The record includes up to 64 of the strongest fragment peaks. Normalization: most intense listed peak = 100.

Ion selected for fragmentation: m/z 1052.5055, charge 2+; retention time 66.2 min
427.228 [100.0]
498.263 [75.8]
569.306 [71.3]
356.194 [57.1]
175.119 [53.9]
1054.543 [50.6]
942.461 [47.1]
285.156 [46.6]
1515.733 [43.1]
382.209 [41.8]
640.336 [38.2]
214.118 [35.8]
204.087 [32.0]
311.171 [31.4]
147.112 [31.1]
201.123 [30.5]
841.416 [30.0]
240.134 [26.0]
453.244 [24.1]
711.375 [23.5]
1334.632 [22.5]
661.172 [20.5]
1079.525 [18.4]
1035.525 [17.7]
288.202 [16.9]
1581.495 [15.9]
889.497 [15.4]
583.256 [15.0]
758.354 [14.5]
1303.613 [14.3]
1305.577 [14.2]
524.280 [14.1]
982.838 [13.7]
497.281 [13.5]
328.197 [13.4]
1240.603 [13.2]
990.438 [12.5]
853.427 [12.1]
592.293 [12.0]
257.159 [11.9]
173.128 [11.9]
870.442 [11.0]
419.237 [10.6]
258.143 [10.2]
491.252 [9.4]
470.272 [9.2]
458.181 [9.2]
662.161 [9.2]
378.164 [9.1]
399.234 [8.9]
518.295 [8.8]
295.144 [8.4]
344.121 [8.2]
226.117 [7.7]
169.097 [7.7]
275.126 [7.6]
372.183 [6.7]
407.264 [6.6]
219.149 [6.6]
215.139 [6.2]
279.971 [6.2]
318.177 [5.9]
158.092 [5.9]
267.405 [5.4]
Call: AAAAAAAAAAAASASANNDTTNEK (0.90)
PTMs: none; Calculated monoisotopic mass: 2102.9829 Da; Error: +6.5 ppm; Bonds covered: 11 of 23; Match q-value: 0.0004; Organism: Schistosoma mansoni; Observed mass: 2102.996 Da; Residues whose order the peaks leave open: A11-D19, T21-E23
Assignments: y1 at 147.112, y4 at 491.252, y5 at 592.293, b3 at 214.118, b4 at 285.156, b5 at 356.194, b6 at 427.228, b7 at 498.263, b8 at 569.306, b9 at 640.336, b10 at 711.375, y2-H2O at 258.143, y3-H2O at 372.183, y13-NH3 at 1305.577, a4 at 257.159, a5 at 328.197, a6 at 399.234, a7 at 470.272, int. NND at 344.121

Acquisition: The specimen is from Schistosoma mansoni. The sample: material: male posterior third (back end); time: adult, 45 days after mouse infection; sex: male. Peptides were produced with trypsin as the protease.